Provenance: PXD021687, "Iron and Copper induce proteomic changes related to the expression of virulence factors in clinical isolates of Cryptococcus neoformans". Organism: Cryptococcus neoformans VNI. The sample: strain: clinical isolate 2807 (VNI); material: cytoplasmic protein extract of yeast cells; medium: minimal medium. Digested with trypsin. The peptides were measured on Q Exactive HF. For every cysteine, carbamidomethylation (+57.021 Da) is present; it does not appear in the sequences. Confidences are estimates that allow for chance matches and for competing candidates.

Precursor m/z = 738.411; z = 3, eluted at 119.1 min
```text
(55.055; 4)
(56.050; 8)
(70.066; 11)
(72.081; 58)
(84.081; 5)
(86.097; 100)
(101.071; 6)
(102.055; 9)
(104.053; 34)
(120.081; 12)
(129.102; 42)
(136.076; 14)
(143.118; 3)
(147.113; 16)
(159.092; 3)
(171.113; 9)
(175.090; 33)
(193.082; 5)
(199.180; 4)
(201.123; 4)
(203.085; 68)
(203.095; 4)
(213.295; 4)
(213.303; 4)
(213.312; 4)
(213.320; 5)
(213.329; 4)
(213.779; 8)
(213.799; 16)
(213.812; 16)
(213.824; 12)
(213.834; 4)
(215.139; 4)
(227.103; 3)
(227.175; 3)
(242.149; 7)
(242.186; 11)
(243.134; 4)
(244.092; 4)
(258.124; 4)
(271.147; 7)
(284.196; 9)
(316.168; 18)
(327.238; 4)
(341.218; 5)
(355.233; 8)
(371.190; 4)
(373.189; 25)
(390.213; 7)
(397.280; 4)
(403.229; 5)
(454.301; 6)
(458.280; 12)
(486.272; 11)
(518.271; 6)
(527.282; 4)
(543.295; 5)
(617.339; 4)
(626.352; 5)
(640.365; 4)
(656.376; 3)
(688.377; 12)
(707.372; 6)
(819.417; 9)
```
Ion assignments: 147.113 y1 +K | 390.213 y3 +GW | 518.271 y4 +Q | 617.339 y5 +V | 688.377 y6 +A | 819.417 y7 +M | 203.085 b2 +MA | 316.168 b3 +L | 373.189 b4 +G | 486.272 b5 +L | 543.295 b6 +G | 656.376 b7 +I | 129.102 y1-H2O | 175.090 a2 | 458.280 a5 | 143.118 internal LG-CO | 171.113 internal LG | 199.180 internal II-CO | 201.123 internal TV | 227.103 internal PE | 227.175 internal II | 242.149 internal ALG | 242.186 internal IK | 284.196 internal LGL | 341.218 internal LGLG | 355.233 internal ALGL | 397.280 internal LGII | 70.066 imm P | 72.081 imm V | 84.081 imm K-NH3 | 86.097 imm L/I | 101.071 imm Q | 102.055 imm E | 104.053 imm M | 159.092 imm W
Top candidate: MALGLGIIKPEATVMAVQGWK
Confidence: confident
Molecular formula: C101H169N25O26S2 | Calculated mass: 2212.2112 Da | Protein: Pyruvate kinase (CNAG_01820, J9VX99) | Neutral mass: 2212.211 Da | Order not fixed by the main ion series: M1-A2, I8-V14, G19-W20